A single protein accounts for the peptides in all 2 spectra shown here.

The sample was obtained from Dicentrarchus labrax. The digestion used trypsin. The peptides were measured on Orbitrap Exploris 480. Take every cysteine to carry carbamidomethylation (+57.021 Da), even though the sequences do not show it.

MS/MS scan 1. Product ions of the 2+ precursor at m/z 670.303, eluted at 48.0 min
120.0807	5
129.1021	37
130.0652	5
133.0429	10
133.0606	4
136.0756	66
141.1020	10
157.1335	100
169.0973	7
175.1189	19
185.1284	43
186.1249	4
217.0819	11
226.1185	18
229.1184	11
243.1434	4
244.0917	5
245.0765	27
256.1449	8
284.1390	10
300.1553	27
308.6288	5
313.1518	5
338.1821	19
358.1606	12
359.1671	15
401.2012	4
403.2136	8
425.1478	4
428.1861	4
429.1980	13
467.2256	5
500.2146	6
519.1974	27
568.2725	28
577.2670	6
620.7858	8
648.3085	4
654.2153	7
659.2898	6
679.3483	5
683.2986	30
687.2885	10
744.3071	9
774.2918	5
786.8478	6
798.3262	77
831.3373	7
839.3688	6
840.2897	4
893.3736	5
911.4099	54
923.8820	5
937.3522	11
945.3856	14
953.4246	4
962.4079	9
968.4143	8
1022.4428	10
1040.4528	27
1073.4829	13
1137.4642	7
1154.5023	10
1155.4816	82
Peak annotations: 175.1189: y1 | 338.1821: y2 | 467.2256: y3 | 568.2725: y4 | 683.2986: y5 | 798.3262: y6 | 911.4099: y7 | 1040.4528: y8 | 1155.4816: y9 | 185.1284: b2 | 300.1553: b3 | 429.1980: b4 | 1022.4428: y8-18 | 1137.4642: y9-18 | 157.1335: a2 | 401.2012: a4 | 217.0819: internal DT | 229.1184: internal LD | 245.0765: internal DQ(+0.98) | 358.1606: internal LDQ(+0.98) | 136.0756: Imm-Y
Suggested sequence: ALDQ(+0.98)LDDTEYR
Posterior probability: 0.99

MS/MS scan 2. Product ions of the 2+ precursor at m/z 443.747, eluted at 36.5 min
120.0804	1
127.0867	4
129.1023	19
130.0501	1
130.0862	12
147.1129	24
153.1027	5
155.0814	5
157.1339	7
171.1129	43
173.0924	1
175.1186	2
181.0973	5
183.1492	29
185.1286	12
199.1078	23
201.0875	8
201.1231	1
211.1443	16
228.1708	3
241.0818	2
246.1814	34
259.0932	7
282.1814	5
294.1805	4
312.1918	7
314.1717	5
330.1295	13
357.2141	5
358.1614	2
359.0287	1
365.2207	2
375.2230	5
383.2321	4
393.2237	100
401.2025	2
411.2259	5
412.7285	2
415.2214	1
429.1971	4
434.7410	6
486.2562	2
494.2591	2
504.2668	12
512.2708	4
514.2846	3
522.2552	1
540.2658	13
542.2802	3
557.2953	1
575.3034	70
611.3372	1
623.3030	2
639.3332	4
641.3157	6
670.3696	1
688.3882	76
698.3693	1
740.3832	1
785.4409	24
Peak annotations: 147.1129: y1 | 246.1814: y2 | 375.2230: y3 | 504.2668: y4 | 575.3034: y5 | 688.3882: y6 | 785.4409: y7 | 393.2237: y7^2+ | 199.1078: b2 | 312.1918: b3 | 383.2321: b4 | 512.2708: b5 | 641.3157: b6 | 740.3832: b7 | 129.1023: y1-18 | 130.0862: y1-17 | 228.1708: y2-18 | 357.2141: y3-18 | 486.2562: y4-18 | 557.2953: y5-18 | 181.0973: b2-18 | 294.1805: b3-18 | 365.2207: b4-18 | 494.2591: b5-18 | 623.3030: b6-18 | 171.1129: a2 | 434.7410: parent-18^2+ | 157.1339: internal LA-28 | 173.0924: internal AE-28 | 183.1492: internal PL-28 | 185.1286: internal LA | 201.0875: internal AE | 211.1443: internal PL | 241.0818: internal EE-18 | 259.0932: internal EE | 282.1814: internal PLA | 314.1717: internal LAE | 330.1295: internal AEE | 358.1614: internal EEV | 411.2259: internal PLAE | 429.1971: internal AEEV | 540.2658: internal PLAEE | 639.3332: internal PLAEEV
Suggested sequence: TPLAEEVK
Posterior probability: 0.99

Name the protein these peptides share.
Apolipoprotein A-I (LOC127362115, A0A8P4GDQ8).

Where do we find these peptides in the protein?
ALDQLDDTEYR (50-60), TPLAEEVK (239-246).

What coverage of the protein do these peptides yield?
7% of the sequence (19 out of 263 residues).